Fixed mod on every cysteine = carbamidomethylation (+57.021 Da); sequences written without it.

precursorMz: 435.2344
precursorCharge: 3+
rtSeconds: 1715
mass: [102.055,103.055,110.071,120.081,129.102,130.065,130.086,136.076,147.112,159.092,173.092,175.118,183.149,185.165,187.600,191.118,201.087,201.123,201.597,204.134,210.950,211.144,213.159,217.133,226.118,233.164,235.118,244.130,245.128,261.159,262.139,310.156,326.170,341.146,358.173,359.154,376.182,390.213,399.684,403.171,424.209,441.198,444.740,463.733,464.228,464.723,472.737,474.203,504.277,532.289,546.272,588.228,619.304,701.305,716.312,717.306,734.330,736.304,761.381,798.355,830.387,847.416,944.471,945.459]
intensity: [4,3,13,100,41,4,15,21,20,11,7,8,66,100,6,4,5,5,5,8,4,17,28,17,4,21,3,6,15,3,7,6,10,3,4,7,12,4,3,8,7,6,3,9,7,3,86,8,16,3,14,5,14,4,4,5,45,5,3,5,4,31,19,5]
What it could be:
1) VLFPIDDKNDK (99%)
Elemental formula: C59H94N14O19 | Calculated monoisotopic mass: 1302.6820 Da | Bond coverage: 9 of 10 | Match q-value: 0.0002 | Protein's organism: Salmo salar | Order taken from the database: V1-L2
Interpreted peaks:
m/z 147.112: y1
m/z 262.139: y2
m/z 376.182: y3
m/z 504.277: y4
m/z 619.304: y5
m/z 310.156: y5^2
m/z 734.330: y6
m/z 847.416: y7
m/z 424.209: y7^2
m/z 944.471: y8
m/z 472.737: y8^2
m/z 546.272: y9^2
m/z 213.159: b2
m/z 129.102: y1-18
m/z 130.086: y1-17
m/z 244.130: y2-18
m/z 358.173: y3-18
m/z 359.154: y3-17
m/z 717.306: y6-17
m/z 830.387: y7-17
m/z 463.733: y8-18^2
m/z 464.228: y8-17^2
m/z 185.165: a2
m/z 183.149: internal PI-28
m/z 211.144: internal PI
m/z 217.133: internal FP-28
m/z 233.164: internal LF-28
m/z 245.128: internal FP
m/z 261.159: internal LF
m/z 326.170: internal PID
m/z 441.198: internal PIDD
m/z 120.081: imm. F

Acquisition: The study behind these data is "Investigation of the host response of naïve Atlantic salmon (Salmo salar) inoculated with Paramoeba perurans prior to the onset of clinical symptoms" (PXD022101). The specimen is from Salmo salar. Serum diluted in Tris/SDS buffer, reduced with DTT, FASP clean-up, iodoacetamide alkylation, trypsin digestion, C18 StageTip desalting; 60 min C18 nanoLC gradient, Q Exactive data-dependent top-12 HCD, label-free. The sample: material: blood serum. Cleaved with trypsin. Fragmentation by HCD; spectra measured on Q Exactive.